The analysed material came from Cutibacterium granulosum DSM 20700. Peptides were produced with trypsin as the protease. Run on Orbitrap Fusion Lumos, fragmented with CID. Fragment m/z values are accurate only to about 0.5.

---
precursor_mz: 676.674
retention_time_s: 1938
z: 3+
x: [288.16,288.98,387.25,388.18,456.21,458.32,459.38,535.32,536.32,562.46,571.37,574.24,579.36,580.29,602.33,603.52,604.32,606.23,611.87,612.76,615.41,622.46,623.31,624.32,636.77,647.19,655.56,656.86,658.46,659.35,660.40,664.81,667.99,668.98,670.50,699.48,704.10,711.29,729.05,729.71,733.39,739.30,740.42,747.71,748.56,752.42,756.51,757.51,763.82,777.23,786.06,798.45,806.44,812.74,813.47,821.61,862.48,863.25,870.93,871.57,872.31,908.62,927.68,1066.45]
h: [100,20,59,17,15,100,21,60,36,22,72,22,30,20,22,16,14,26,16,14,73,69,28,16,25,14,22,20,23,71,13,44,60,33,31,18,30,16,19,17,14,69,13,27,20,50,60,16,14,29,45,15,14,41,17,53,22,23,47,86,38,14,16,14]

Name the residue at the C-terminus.
Arginine (R)

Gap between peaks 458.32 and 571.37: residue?
Difference 113.05, in line with leucine or isoleucine (L/I) (residue mass 113.08).

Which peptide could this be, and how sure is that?
AGAHVVSPSGM(ox)M(ox)DGQIAVIR
Conf.: high, 99%
Next best: -

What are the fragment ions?
* 288.16 = y2+
* 387.25 = y3+
* 388.18 = y3+ M+1
* 458.32 = y4+
* 459.38 = y4+ M+1
* 535.32 = b6+
* 571.37 = y5+
* 579.36 = b12++
* 611.87 = y11++
* 622.46 = b7+
* 623.31 = b7+ M+1
* 636.77 = b13++
* 655.56 = y12++
* 699.48 = y6+
* 704.10 = y13++
* 747.71 = y14++
* 756.51 = y7+
* 757.51 = y7+ M+1
* 786.06 = b16++
* 806.44 = b9+
* 821.61 = b17++
* 870.93 = b18++
* 871.57 = y8+
* 927.68 = b19++